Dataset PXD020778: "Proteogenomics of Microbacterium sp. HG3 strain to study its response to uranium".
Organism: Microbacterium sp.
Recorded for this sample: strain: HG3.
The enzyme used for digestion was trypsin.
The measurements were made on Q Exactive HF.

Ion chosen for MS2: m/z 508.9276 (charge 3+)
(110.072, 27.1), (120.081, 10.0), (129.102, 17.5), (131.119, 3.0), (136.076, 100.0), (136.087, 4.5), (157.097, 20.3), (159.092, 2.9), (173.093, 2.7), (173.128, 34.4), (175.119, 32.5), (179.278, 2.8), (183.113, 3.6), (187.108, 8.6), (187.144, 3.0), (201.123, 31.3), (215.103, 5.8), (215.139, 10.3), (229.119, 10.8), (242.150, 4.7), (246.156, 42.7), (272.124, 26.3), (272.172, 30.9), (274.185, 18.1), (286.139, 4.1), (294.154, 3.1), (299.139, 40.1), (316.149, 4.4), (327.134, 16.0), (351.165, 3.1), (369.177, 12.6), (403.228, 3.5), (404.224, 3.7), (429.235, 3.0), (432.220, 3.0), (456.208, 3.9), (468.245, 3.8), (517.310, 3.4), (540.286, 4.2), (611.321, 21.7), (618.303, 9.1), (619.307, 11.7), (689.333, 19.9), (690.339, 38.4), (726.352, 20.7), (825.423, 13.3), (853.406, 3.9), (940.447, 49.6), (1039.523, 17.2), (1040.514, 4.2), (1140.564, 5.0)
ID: VGDLTVDVDAHEVR (prob. 99%)
Formula: C64H105N19O24 | Precursor error: +2.0 ppm | Intensity explained: 37% | Backbone bonds with an ion: 12 of 13 | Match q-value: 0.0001 | Measured neutral mass: 1523.761 Da | Stretches of unproven order: V1-G2
Fragment assignments: imm(H) at 110.072; a2 at 129.102; b2 at 157.097; y1 at 175.119; b3 at 272.124; y2 at 274.185; GDL internal at 286.139; TVD internal at 316.149; y3 at 403.228; DLTV internal at 429.235; b5-H2O at 468.245; y4 at 540.286; y5 at 611.321; y6 at 726.352; y7 at 825.423; y8 at 940.447; y9 at 1039.523; y10 at 1140.564